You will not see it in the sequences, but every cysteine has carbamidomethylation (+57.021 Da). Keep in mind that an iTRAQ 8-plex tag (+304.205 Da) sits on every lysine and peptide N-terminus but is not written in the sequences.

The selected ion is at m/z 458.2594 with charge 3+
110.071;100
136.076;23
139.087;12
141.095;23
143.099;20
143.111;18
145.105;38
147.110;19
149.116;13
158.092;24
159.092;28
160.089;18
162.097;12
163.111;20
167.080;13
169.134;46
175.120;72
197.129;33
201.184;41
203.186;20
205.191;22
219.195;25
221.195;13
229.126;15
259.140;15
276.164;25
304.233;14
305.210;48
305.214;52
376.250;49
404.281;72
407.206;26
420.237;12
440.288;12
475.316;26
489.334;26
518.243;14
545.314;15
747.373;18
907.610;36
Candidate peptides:
1) ALHSDWLAR (confident)
PTMs: only the fixed ones; Theoretical neutral mass: 1371.7566 Da; Matched intensity: 35%; Backbone bonds with an ion: 5 of 8; Order taken from the database: S4-D5, W6-A8
Labelled peaks:
110.071;100 "immonium H"
136.076;23 "unassigned"
139.087;12 "unassigned"
141.095;23 "unassigned"
143.099;20 "unassigned"
143.111;18 "unassigned"
145.105;38 "unassigned"
147.110;19 "unassigned"
149.116;13 "unassigned"
158.092;24 "y1-NH3"
159.092;28 "immonium W"
160.089;18 "unassigned"
162.097;12 "unassigned"
163.111;20 "unassigned"
167.080;13 "unassigned"
169.134;46 "unassigned"
175.120;72 "y1"
197.129;33 "unassigned"
201.184;41 "unassigned"
203.186;20 "unassigned"
205.191;22 "unassigned"
219.195;25 "unassigned"
221.195;13 "unassigned"
229.126;15 "y2-NH3"
259.140;15 "unassigned"
276.164;25 "unassigned"
304.233;14 "unassigned"
305.210;48 "unassigned"
305.214;52 "tag ion"
376.250;49 "b1"
404.281;72 "unassigned"
407.206;26 "unassigned"
420.237;12 "unassigned"
440.288;12 "unassigned"
475.316;26 "unassigned"
489.334;26 "b2"
518.243;14 "unassigned"
545.314;15 "y4"
747.373;18 "y6"
907.610;36 "unassigned"

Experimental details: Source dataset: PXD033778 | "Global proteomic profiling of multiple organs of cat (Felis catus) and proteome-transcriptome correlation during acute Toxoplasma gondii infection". Organism: Felis catus. Recorded for this sample: time: 7 days post-infection. Peptides were generated by digestion with trypsin. The spectra were recorded on TripleTOF 5600.